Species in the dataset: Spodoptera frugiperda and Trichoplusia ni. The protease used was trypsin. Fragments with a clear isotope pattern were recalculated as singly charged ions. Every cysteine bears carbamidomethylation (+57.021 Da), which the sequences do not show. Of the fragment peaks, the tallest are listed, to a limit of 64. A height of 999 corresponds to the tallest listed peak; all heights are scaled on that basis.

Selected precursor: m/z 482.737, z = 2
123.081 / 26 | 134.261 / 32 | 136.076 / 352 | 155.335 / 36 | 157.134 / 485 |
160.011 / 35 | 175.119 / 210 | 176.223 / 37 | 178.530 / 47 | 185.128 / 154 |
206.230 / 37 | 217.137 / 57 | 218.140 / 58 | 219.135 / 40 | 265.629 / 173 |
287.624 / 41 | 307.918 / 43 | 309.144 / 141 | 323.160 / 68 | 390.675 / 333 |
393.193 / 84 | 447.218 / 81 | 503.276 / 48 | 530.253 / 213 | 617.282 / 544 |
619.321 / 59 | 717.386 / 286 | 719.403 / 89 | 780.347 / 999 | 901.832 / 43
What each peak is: y6 = 780.35, y5 = 617.28, a2 = 157.13, imm Y = 136.08, y6^2+ = 390.68, y4 = 530.25, y1 = 175.12, y4^2+ = 265.63, b2 = 185.13, y5^2+ = 309.14, y3 = 393.19, y7^2+ = 447.22
Match: ALYSHMSR
Confidence: confident
PTMs: none
Chemical formula: C41H65N13O12S
Theoretical neutral mass: 963.4596 Da
Organism: Trichoplusia ni
Order not shown by the fragments: M6-S7